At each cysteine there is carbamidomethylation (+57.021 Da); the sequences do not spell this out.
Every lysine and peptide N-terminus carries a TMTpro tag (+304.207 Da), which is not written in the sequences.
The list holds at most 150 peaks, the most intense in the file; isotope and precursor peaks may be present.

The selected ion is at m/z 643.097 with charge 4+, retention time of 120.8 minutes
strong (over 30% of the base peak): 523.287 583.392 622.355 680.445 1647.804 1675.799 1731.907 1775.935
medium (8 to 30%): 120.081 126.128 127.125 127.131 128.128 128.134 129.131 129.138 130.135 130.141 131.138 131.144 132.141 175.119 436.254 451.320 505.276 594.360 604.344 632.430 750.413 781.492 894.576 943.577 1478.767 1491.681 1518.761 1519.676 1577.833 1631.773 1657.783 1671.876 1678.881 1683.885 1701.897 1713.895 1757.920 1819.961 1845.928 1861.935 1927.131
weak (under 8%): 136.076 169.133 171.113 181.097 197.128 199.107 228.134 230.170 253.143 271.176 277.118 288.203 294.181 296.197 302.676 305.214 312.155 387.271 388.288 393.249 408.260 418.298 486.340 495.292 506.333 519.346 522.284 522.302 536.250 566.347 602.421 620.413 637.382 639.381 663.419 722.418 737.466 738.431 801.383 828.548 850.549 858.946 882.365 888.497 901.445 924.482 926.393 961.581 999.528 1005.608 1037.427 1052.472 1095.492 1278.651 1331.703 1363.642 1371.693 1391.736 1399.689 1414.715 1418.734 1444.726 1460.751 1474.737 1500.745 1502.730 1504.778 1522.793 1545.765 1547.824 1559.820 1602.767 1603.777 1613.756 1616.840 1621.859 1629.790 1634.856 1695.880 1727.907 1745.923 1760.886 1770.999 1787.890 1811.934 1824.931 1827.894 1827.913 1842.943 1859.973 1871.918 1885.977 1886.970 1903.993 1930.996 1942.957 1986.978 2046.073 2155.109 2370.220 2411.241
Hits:
  MSVQPTVSLGGFEITPPVVLR with a calcium ion in place of two protons (+37.947 Da); the site is not settled (fairly high)
Ions assigned:
  120.08 imm. F
  126.13 reporter ion
  127.13 reporter ion
  127.13 reporter ion
  128.13 reporter ion
  128.13 reporter ion
  129.13 reporter ion
  129.14 reporter ion
  130.14 reporter ion
  130.14 reporter ion
  131.14 reporter ion
  131.14 reporter ion
  132.14 reporter ion
  169.13 internal PV-CO
  171.11 internal LG
  175.12 y1
  181.10 internal PT-H2O
  197.13 internal PV
  199.11 internal PT
  228.13 internal VQ
  271.18 y2-NH3
  288.20 y2
  294.18 internal PPV
  296.20 internal PVV
  305.21 cleaved tag
  387.27 y3
  393.25 internal PPVV
  408.26 a1
  436.25 b1
  486.34 y4
  495.29 a2
  505.28 b2-H2O
  506.33 internal PPVVL
  522.28 y9-H2O^2
  523.29 b2
  583.39 y5
  594.36 a3
  604.34 b3-H2O
  622.36 b3
  663.42 y6-NH3
  680.45 y6
  722.42 a4
  750.41 b4
  781.49 y7
  894.58 y8
  1418.73 y13-NH3
  1504.78 y14-H2O
  1522.79 y14
  1621.86 y15
  1647.80 a13
  1657.78 b13-H2O
  1675.80 b13
  1819.96 y17
  1871.92 b15-H2O
  1931.00 y18-NH3
  1986.98 b16

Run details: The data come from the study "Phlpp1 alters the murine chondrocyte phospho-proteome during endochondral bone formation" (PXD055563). Derived from Mus musculus. Recorded for this sample: material: chondrocytes; extract: total protein (unenriched); fraction: 03. Proteolysis was carried out with trypsin. Measurements were performed with Orbitrap Fusion Lumos as the instrument.